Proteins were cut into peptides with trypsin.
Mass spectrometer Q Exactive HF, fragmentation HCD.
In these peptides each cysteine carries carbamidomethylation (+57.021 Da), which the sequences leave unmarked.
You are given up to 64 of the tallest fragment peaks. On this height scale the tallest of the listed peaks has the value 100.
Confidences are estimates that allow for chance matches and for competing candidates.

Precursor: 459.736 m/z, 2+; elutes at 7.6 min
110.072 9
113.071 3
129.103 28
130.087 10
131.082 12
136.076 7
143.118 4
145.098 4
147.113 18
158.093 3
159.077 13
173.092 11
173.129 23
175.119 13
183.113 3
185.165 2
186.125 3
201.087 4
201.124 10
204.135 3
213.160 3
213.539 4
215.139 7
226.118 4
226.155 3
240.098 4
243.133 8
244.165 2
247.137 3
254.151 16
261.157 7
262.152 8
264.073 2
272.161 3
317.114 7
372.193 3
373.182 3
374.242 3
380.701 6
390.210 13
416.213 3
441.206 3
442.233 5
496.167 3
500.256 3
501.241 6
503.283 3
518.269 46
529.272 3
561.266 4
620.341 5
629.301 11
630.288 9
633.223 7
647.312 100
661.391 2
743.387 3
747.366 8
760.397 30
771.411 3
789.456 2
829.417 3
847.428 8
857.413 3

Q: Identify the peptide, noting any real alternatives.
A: ASIEQQSR
How sure: 0.99

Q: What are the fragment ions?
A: 131.082 is a2; 158.093 is y1-17; 159.077 is b2; 173.129 is internal SI-28; 175.119 is y1; 183.113 is internal SI-18; 201.124 is internal SI; 215.139 is internal IE-28; 243.133 is internal IE; 244.165 is a3; 254.151 is b3-18; 262.152 is y2; 272.161 is b3; 373.182 is y3-17; 380.701 is y6^2+; 390.210 is y3; 500.256 is y4-18; 501.241 is y4-17; 518.269 is y4; 629.301 is y5-18; 630.288 is y5-17; 647.312 is y5; 760.397 is y6; 829.417 is y7-18; 847.428 is y7

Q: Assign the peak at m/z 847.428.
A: What appears at m/z 847.428 is y7, namely the last 7 residues (SIEQQSR), charge 1+.

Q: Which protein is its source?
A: Keratin 94 (krt94, Q05AL9), residues 370 to 377.

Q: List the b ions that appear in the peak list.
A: b2 and b3.

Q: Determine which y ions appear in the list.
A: y1, y2, y3, y4, y5, y6 and y7.